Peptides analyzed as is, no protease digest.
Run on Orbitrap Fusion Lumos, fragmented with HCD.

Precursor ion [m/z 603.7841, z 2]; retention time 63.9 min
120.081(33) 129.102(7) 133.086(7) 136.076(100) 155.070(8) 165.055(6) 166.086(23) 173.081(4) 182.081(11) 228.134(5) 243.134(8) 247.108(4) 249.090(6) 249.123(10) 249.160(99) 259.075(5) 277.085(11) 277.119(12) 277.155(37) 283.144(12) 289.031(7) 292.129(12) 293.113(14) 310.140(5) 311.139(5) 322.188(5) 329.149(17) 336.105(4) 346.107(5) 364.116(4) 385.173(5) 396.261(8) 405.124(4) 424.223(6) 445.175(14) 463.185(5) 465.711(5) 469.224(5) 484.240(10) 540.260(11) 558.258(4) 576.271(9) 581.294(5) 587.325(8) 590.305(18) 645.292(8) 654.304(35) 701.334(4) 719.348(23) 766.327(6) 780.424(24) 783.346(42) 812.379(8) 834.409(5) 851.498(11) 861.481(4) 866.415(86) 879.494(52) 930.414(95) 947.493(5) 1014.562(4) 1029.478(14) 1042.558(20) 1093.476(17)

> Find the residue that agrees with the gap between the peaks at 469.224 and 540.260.
Delta = 71.036; match: alanine (A) (residue mass 71.037).

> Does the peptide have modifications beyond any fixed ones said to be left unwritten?
Yes, it has oxidation on M7.

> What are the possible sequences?
LYFENAM[Oxidation]RF
Certainty: very high, 99%

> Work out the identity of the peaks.
* 120.08 = immonium F
* 136.08 = immonium Y
* 166.09 = y1
* 249.12 = int FE-CO
* 249.16 = a2
* 277.12 = int FE
* 277.16 = b2
* 283.14 = int YF-CO
* 311.14 = int YF
* 322.19 = y2
* 424.22 = b3
* 465.71 = y7++
* 469.22 = y3
* 540.26 = y4
* 590.31 = y5-CH4SO
* 654.30 = y5
* 719.35 = y6-CH4SO
* 783.35 = y6
* 866.42 = y7-CH4SO
* 930.41 = y7
* 1029.48 = y8-CH4SO
* 1093.48 = y8

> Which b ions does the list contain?
b2 and b3.

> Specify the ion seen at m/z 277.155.
m/z 277.155 is due to b2, that is, the first 2 residues (LY), charge 1+.